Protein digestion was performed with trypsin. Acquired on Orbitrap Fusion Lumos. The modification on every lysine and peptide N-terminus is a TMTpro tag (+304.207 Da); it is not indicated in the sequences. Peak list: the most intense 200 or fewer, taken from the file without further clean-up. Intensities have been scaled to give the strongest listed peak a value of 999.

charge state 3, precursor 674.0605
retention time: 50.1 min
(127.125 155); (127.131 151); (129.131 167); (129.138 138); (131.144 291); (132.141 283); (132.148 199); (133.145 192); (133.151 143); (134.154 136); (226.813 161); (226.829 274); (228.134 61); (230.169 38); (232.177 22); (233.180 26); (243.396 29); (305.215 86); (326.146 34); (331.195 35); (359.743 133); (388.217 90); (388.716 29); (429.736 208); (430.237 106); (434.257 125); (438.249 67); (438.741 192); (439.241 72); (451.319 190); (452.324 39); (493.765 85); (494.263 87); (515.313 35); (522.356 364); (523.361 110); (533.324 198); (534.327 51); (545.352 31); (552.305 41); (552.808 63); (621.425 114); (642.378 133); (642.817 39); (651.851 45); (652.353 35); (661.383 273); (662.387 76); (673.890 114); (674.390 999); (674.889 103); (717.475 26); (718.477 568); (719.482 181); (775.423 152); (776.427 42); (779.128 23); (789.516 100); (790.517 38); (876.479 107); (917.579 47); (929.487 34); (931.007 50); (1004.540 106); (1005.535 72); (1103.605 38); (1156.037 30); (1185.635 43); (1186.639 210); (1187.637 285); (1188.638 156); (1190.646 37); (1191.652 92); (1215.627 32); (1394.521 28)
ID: EVQNTQVQAPVAK - 99%
Chemical formula: C76[13C]14H152N20[15N]4O27
Monoisotopic mass: 2019.1610 Da
Error: -0.6 ppm
Explained intensity: 55%
Bonds covered: 12 of 12
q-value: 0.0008
Residues whose order the peaks leave open: none
Annotated peaks:
tag reporter	127.125
tag reporter	127.131
tag reporter	129.131
tag reporter	129.138
tag reporter	131.144
tag reporter	132.141
tag reporter	132.148
tag reporter	133.145
tag reporter	133.151
tag reporter	134.154
int(VQ)	228.134
tag ion	305.215
y4(2+)	359.743
b1	434.257
y1	451.319
y1 M+1	452.324
b2-H2O	515.313
y2	522.356
y2 M+1	523.361
b2	533.324
b2 M+1	534.327
y3	621.425
b3	661.383
b3 M+1	662.387
y4	718.477
y4 M+1	719.482
b4	775.423
b4 M+1	776.427
y5	789.516
y5 M+1	790.517
b5	876.479
y6	917.579
b6	1004.540
b6 M+1	1005.535
b7	1103.605